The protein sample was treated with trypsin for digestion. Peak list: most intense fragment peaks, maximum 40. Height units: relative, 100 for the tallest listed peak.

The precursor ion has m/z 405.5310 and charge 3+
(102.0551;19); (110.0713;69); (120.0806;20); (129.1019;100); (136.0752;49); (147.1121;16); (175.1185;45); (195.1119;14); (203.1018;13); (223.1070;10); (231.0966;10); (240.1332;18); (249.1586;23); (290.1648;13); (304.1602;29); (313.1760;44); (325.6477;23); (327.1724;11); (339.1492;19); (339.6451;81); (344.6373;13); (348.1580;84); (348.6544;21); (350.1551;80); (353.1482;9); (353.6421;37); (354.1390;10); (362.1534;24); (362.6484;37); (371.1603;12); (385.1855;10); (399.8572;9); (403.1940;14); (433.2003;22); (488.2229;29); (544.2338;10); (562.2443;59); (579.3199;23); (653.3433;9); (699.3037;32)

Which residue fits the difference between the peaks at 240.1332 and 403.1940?
Difference 163.0608, in line with tyrosine (Y) (residue mass 163.0633).

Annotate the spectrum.
175.12,y1 +R
304.16,y2 +E
433.20,y3 +E
562.24,y4 +E
699.30,y5 +H
350.16,y5++
488.22,y7++ +YL
240.13,b2 +(-17.03)-QK
403.19,b3 +Y
653.34,b5 +LH
327.17,b5++
544.23,y4-H2O
223.11,b2-NH3
385.19,b3-H2O
399.86,precursor-NH3+++
102.06,imm. E
110.07,imm. H
136.08,imm. Y

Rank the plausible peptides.
(-17.03)-QKYLHEEER 99%

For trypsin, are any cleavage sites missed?
1 altogether: after K2.

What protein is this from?
Sickle tail protein (Skt, A2AQ25, Mus musculus), residues 712 to 720; it is shared, with other genes numbering 3.

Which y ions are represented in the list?
y1, y2, y3, y4, y5 and y7.